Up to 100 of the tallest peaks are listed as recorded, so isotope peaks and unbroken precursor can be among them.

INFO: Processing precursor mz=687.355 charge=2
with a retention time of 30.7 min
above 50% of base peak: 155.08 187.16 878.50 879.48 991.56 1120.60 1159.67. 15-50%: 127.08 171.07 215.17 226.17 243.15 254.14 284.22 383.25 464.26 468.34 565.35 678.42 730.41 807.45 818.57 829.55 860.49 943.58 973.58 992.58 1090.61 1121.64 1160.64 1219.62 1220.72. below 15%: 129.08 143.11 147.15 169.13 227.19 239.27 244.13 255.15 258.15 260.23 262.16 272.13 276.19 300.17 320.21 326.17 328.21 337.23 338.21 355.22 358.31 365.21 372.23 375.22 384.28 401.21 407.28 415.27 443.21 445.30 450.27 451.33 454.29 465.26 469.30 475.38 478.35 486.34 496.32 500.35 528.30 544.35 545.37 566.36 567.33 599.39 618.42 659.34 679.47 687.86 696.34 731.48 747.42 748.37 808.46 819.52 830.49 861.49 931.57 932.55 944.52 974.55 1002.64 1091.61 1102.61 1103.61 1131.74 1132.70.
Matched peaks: {"147.15": "y1", "276.19": "y2", "407.28": "y3", "464.26": "y4", "565.35": "y5", "807.45": "y7", "878.50": "y8", "991.56": "y9", "1120.60": "y10", "1219.62": "y11", "155.08": "b2", "254.14": "b3", "383.25": "b4", "496.32": "b5", "567.33": "b6", "696.34": "b7", "129.08": "y1-H2O", "258.15": "y2-H2O", "860.49": "y8-H2O", "973.58": "y9-H2O", "1102.61": "y10-H2O", "365.21": "b4-H2O", "478.35": "b5-H2O", "127.08": "a2", "226.17": "a3", "355.22": "a4", "468.34": "a5", "384.28": "b4 isotope", "465.26": "y4 isotope", "566.36": "y5 isotope", "808.46": "y7 isotope", "879.48": "y8 isotope", "992.58": "y9 isotope", "1121.64": "y10 isotope", "1220.72": "y11 isotope"}
Putative peptide: GPVEIAEITGMEK
How sure: 0.99
Modifications: none
Calculated monoisotopic mass: 1372.6908 Da
Bonds covered: 11 of 12
Species: Nitrosopumilus maritimus

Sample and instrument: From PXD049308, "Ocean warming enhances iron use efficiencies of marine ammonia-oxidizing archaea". Organism of origin: Nitrosopumilus maritimus SCM1. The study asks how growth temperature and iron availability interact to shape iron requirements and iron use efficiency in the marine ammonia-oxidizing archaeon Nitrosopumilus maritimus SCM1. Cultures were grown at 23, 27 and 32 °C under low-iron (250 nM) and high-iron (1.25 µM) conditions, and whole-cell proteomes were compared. The peptides result from digestion with trypsin. Spectra from Orbitrap Fusion. The fragment scans are low resolution (about ±0.5 m/z).